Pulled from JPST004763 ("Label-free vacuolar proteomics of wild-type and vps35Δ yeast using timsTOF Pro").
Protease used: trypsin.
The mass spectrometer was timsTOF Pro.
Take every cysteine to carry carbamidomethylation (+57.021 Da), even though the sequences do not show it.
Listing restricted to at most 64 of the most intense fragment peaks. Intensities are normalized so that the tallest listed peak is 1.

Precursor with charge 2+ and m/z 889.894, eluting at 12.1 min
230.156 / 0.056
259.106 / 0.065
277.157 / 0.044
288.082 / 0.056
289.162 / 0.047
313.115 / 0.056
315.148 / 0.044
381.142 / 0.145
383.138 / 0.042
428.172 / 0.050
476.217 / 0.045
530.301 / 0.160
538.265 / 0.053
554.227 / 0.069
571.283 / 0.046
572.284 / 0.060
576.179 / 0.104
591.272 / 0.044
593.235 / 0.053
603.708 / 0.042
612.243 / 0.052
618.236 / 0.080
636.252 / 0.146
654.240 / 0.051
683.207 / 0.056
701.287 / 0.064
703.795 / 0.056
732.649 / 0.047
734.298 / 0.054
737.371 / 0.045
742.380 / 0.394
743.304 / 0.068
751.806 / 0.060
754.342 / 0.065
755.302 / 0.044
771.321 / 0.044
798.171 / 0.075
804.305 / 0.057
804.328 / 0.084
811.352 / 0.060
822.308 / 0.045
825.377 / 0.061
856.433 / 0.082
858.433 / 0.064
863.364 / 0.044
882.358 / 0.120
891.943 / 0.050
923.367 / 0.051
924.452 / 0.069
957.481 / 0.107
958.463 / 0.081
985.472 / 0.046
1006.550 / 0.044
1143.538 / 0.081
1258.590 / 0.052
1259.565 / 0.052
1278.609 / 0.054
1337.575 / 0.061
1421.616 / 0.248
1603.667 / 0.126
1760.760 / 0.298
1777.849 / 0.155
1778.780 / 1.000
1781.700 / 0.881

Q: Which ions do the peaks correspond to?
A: 289.162 -> y2 +NR, 530.301 -> y4 +LQ, 742.380 -> y6 +PD, 856.433 -> y7 +N, 957.481 -> y8 +T, 1143.538 -> y10 +GE, 572.284 -> y10++, 1258.590 -> y11 +D, 1421.616 -> y12 +Y, 825.377 -> y14++ +DI, 636.252 -> b5, 822.308 -> b7 +GE, 923.367 -> b8 +T, 618.236 -> b5-H2O, 804.305 -> b7-H2O, 1778.780 -> precursor

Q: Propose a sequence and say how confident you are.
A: EDIYDGETNPDLQNR
Posterior probability: 0.99

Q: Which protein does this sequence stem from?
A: Altered inheritance of mitochondria protein 9, mitochondrial (AIM9, P40053), residues 291 to 305.

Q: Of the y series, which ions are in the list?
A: y2, y4, y6, y7, y8, y10, y11, y12 and y14.